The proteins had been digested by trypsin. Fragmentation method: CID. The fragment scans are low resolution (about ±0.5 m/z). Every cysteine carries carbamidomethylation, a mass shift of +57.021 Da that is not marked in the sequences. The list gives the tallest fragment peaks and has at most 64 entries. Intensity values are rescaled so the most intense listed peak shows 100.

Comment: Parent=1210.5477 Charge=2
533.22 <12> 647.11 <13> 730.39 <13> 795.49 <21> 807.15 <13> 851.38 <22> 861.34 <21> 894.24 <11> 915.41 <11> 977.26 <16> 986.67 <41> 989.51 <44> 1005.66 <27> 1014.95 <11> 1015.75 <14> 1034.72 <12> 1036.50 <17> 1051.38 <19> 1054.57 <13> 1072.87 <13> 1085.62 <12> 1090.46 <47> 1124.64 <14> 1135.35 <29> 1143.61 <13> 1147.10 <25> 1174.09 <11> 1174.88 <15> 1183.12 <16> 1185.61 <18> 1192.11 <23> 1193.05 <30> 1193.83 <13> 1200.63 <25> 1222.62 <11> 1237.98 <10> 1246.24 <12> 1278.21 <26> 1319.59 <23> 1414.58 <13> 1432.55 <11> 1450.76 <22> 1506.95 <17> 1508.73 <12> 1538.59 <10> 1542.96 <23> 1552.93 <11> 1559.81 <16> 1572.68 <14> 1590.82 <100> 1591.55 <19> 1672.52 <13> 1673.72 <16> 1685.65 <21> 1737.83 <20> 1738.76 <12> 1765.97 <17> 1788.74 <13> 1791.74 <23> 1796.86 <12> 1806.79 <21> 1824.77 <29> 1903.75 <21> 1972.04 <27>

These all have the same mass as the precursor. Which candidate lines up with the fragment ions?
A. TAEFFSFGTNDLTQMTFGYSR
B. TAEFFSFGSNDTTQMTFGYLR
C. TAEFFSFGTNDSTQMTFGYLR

Answer: A
Matching b and y ions: 14 for A, 9 for B and 10 for C.

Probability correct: 99%
Labelled peaks: 730.39 = y6, 861.34 = y7, 986.67 = y17++, 989.51 = y8, 1090.46 = y9, 1124.64 = y19++, 1185.61 = y10-H2O, 1200.63 = b11-NH3, 1414.58 = b13-NH3 or y12-H2O, 1432.55 = y12, 1559.81 = b14, 1572.68 = y14-H2O, 1590.82 = y14, 1673.72 = b15-NH3, 1737.83 = y15, 1738.76 = y15 M+1, 1791.74 = b16, 1806.79 = y16-H2O, 1824.77 = y16, 1972.04 = y17